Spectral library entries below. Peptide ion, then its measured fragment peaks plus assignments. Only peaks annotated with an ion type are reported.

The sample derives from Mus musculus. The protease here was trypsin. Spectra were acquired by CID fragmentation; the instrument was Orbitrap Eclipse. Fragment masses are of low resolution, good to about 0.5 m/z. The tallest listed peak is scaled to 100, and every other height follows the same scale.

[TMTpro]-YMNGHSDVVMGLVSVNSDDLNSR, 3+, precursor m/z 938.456
m/z=489.35 y=14 annotation=y4, m/z=497.78 y=8 annotation=b6²⁺, m/z=555.55 y=22 annotation=b7²⁺, m/z=604.57 y=28 annotation=y5, m/z=654.67 y=41 annotation=b9²⁺,
m/z=748.44 y=65 annotation=b11²⁺, m/z=804.89 y=30 annotation=b12²⁺, m/z=806.27 y=25 annotation=y7, m/z=807.35 y=15 annotation=y7+i, m/z=854.76 y=100 annotation=b13²⁺,
m/z=889.04 y=48 annotation=b14-H2O²⁺, m/z=897.95 y=19 annotation=b14²⁺, m/z=920.72 y=36 annotation=y8, m/z=1004.55 y=14 annotation=b16²⁺, m/z=1019.72 y=11 annotation=y9,
m/z=1105.57 y=8 annotation=b18²⁺, m/z=1106.57 y=78 annotation=y10, m/z=1107.64 y=46 annotation=y10+i, m/z=1205.71 y=24 annotation=y11, m/z=1318.71 y=10 annotation=y12,
m/z=1375.65 y=28 annotation=y13
Estimated probability: 0.99

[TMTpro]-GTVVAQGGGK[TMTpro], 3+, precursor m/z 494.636
m/z=311.78 y=6 annotation=y4²⁺, m/z=366.87 y=65 annotation=b5²⁺, m/z=375.72 y=28 annotation=y5²⁺, m/z=411.26 y=13 annotation=y6²⁺, m/z=430.84 y=35 annotation=b6²⁺,
m/z=451.26 y=26 annotation=y1, m/z=452.27 y=3 annotation=y1+i, m/z=459.48 y=100 annotation=b7²⁺, m/z=463.19 y=6 annotation=b2, m/z=464.31 y=2 annotation=b2+i,
m/z=487.56 y=11 annotation=b8²⁺, m/z=507.27 y=3 annotation=b9-H2O²⁺, m/z=508.29 y=27 annotation=y2, m/z=509.25 y=7 annotation=y2+i, m/z=516.45 y=22 annotation=b9²⁺,
m/z=562.35 y=9 annotation=b3, m/z=565.34 y=41 annotation=y3, m/z=566.35 y=7 annotation=y3+i, m/z=622.50 y=67 annotation=y4, m/z=661.32 y=20 annotation=b4,
m/z=662.34 y=10 annotation=b4+i, m/z=732.47 y=18 annotation=b5, m/z=733.53 y=5 annotation=b5+i, m/z=750.29 y=3 annotation=y5, m/z=860.48 y=2 annotation=b6
Estimated probability: 0.99

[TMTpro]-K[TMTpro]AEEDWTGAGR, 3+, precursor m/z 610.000
m/z=404.85 y=7 annotation=b2²⁺, m/z=469.47 y=14 annotation=b3²⁺, m/z=533.93 y=19 annotation=b4²⁺, m/z=591.63 y=100 annotation=b5²⁺, m/z=604.21 y=7 annotation=p-H2O³⁺,
m/z=647.47 y=47 annotation=y6, m/z=648.65 y=17 annotation=y6+i, m/z=762.21 y=21 annotation=y7, m/z=827.48 y=15 annotation=b10²⁺, m/z=891.40 y=9 annotation=y8,
m/z=1091.47 y=9 annotation=y10, m/z=1092.55 y=6 annotation=y10+i
Estimated probability: 0.99

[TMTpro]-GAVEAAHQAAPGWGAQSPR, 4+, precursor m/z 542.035
m/z=308.39 y=9 annotation=y6²⁺, m/z=359.28 y=10 annotation=y3, m/z=478.22 y=17 annotation=y9²⁺, m/z=487.36 y=16 annotation=y4, m/z=549.34 y=19 annotation=y11²⁺,
m/z=558.45 y=9 annotation=y5, m/z=570.43 y=6 annotation=b9²⁺, m/z=606.16 y=100 annotation=b10²⁺, m/z=615.42 y=24 annotation=y6, m/z=616.41 y=9 annotation=y6+i,
m/z=683.22 y=42 annotation=b12²⁺, m/z=775.82 y=18 annotation=b13²⁺, m/z=858.47 y=4 annotation=y8
Estimated probability: 0.99